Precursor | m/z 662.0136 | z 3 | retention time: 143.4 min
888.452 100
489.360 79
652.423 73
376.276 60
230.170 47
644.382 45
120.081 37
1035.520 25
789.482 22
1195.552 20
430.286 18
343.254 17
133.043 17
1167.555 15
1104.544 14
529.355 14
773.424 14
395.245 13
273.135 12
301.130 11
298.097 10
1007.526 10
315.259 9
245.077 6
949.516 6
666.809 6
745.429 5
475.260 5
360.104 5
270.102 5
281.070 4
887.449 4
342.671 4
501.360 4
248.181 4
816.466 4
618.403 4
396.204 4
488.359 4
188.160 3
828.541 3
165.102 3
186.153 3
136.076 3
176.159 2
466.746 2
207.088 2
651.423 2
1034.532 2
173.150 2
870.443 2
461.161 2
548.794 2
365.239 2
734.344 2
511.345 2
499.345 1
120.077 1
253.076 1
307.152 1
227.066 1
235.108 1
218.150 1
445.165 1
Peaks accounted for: y1+ 376.276, y2+ 489.360, y3+ 652.423, y4+ 789.482, y4++ 395.245, y5+ 949.516, y5++ 475.260, y6++ 548.794, b1+ 343.254, b2+ 430.286, b3+ 529.355, b4+ 644.382, b5+ 773.424, b6+ 888.452, b7+ 1035.520, b8+ 1195.552, b9++ 666.809, y5-NH3++ 466.746, b3-H2O+ 511.345, b6-H2O+ 870.443, a1+ 315.259, a3+ 501.360, a5+ 745.429, a7+ 1007.526, a8+ 1167.555, internal-DE-H2O 227.066, internal-DE 245.077, internal-C(cam)H-CO 270.102, internal-HY-CO 273.135, internal-C(cam)H 298.097, internal-HY 301.130, internal-DED 360.104, internal-FC(cam)H 445.165, internal-C(cam)HY 461.161, F immonium 120.081, C(cam) immonium 133.043, Y immonium 136.076, whole tag 230.170
Proposed sequence: (tmt)-LSVDEDFC(cam)HYLK(tmt)
Probability: 0.99
Modified residues: a TMT 6/10/11-plex tag on the N-terminus, carbamidomethylation on C8 and a TMT 6/10/11-plex tag on K12
Calculated monoisotopic mass: 1983.0177 Da
Mass error: +0.6 ppm
Explained intensity: 90%
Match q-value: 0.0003
From protein: Transmembrane protein 87B (TMEM87B, Q96K49)
Residues: 114-125
Order not fixed by the main ion series: none

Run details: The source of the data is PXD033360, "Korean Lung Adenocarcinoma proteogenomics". Sample: Homo sapiens. Sample details: material: lung tissue; clinical group: never-smoker lung adenocarcinoma without EGFR or ALK alteration; extract: tryptic peptides, high-pH reversed-phase fraction, global proteome; fraction: 12. Proteins were cut into peptides with trypsin. The instrument was Q Exactive, and the fragmentation method was HCD.